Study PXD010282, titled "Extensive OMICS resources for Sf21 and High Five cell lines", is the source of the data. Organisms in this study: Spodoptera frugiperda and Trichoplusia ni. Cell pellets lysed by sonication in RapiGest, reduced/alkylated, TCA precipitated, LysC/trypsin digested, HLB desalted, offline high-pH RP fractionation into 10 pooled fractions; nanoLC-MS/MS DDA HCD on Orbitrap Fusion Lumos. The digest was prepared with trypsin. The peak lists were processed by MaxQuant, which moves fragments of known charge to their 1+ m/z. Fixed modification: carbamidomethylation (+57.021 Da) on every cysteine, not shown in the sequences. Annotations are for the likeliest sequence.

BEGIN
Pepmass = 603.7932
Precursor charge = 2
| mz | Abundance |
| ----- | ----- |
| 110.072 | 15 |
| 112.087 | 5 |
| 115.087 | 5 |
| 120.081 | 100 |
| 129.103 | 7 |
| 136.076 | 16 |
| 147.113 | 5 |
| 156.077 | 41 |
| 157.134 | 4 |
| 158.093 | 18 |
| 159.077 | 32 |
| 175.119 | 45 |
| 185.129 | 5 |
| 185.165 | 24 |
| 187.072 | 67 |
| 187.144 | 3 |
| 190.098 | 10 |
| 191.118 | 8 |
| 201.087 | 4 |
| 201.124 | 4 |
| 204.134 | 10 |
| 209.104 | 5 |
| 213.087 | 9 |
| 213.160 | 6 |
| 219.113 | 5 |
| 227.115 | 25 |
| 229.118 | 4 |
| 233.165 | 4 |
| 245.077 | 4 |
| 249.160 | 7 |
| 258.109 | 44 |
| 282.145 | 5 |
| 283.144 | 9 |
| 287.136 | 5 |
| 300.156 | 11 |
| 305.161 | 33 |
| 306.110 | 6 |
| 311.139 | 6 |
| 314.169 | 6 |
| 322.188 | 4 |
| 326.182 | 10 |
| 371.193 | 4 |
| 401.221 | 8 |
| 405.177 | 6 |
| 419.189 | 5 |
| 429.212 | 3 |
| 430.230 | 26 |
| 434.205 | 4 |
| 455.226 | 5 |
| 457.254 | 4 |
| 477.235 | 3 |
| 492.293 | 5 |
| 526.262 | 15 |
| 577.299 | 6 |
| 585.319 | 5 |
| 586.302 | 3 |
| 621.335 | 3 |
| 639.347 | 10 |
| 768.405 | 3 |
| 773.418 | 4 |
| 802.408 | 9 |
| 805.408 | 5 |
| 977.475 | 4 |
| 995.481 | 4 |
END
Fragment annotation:
156.077  y1 +H
227.115  y2 +A
326.182  y3 +V
455.226  y4 +E
526.262  y5 +A
639.347  y6 +I
802.408  y7 +Y
187.072  b2 +DA
258.109  b3 +A
405.177  b4 +F
209.104  y2-H2O
621.335  y6-H2O
159.077  a2
157.134  int IA-CO
185.129  int IA
191.118  int AF-CO
201.087  int AE
201.124  int EV-CO
219.113  int AF
229.118  int EV
282.145  int AEV-H2O
283.144  int FY-CO
300.156  int AEV
311.139  int FY
314.169  int IAE
371.193  int AEVA
477.235  int YIAE
110.072  imm. H
120.081  imm. F
136.076  imm. Y
Sequence: DAAFYIAEVAH [high]
PTMs: none | Elemental formula: C56H79N13O17 | Calculated monoisotopic mass: 1205.5717 Da | Bonds covered: 9 of 10 | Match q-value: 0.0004 | Neutral mass: 1205.572 Da | Residues whose order the peaks leave open: D1-A2